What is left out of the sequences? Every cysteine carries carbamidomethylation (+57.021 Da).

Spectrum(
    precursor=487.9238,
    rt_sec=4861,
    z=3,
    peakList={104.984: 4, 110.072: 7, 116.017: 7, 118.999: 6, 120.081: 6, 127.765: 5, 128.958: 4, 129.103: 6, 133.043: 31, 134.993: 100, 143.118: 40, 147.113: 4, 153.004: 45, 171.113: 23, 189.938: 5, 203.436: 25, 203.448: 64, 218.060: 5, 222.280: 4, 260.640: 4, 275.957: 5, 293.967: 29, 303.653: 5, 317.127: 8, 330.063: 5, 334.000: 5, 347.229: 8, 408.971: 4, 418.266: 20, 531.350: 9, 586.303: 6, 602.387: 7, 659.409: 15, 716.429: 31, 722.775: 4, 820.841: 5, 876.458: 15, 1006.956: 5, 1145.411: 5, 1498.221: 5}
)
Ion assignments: y1-18 = 129.103, immonium C(cam) = 133.043, a2 = 143.118, y1 = 147.113, b2 = 171.113, int(VCG) = 317.127, y3 = 347.229, y4 = 418.266, y5 = 531.350, b6 = 586.303, y6 = 602.387, y7 = 659.409, y8 = 716.429, y9 = 876.458
Candidate: GLVCGVCGGALASLK (very strong)
Modifications: only the fixed ones
Bond coverage: 9 of 14
Taxon: Homo sapiens
Precursor neutral mass: 1460.750 Da

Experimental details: The sample was obtained from Homo sapiens. U2OS cells expressing lysine-deficient tagged SUMO; SUMO conjugates purified, digested, SUMO-modified peptides enriched and analysed unfractionated and in fractions by nanoLC-MS/MS on a Q Exactive HF. Sample conditions: strain: U2OS; material: cells; method: Q Exactive HF. The protease used was trypsin. How were the ions fragmented? By HCD.